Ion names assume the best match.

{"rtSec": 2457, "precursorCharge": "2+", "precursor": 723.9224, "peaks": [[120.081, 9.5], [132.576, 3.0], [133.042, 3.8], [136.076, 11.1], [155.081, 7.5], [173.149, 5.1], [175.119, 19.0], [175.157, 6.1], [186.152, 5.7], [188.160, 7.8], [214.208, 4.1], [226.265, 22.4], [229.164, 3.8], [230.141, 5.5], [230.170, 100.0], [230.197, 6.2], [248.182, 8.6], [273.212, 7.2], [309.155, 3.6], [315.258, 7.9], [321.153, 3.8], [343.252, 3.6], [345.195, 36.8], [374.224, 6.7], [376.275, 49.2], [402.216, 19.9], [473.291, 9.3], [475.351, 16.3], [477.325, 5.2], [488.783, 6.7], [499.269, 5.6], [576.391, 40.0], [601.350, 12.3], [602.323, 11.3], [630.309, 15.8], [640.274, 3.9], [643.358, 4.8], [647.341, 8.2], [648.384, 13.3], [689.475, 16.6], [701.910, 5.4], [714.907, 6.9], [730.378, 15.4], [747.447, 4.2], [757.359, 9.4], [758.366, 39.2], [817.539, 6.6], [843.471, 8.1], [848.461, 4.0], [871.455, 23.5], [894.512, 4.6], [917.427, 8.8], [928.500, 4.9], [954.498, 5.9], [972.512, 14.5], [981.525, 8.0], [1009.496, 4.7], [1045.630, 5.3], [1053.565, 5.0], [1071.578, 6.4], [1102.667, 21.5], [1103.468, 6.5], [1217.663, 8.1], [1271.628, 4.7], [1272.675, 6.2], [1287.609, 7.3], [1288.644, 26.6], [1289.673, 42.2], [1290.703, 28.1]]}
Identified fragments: 376.28 -> y1; 475.35 -> y2; 576.39 -> y3; 689.48 -> y4; 817.54 -> y5; 1045.63 -> y7; 1102.67 -> y8; 345.20 -> b1; 402.22 -> b2; 499.27 -> b3; 630.31 -> b4; 758.37 -> b5; 871.46 -> b6; 972.51 -> b7; 1071.58 -> b8; 954.50 -> b7-H2O; 1053.57 -> b8-H2O; 374.22 -> a2; 730.38 -> a5; 714.91 -> parent-H2O^2; 230.17 -> cleaved tag
Candidate: (+229.16)-DGPMQITVK(+229.16) [secure]
Chemical formula: C58[13C]8H113N13[15N]2O18S | Calculated mass: 1445.8318 Da | Mass error: -1.1 ppm | Intensity explained: 52% | Bond coverage: 8 of 8 | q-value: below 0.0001 | Organism: Homo sapiens | Neutral mass: 1445.830 Da | Order not shown by the fragments: none

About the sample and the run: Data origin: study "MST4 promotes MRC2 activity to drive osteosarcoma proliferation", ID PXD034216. The origin of the sample is Homo sapiens. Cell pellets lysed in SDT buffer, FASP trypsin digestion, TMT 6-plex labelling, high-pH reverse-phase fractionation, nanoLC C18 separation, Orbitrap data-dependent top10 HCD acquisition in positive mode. Recorded for this sample: strain: SaOS-2; material: osteosarcoma cells; tmt mix: MST4 overexpression and empty vector control, three replicates each. enzyme=trypsin. Tandem mass spectra were obtained on Orbitrap Fusion by means of HCD fragmentation.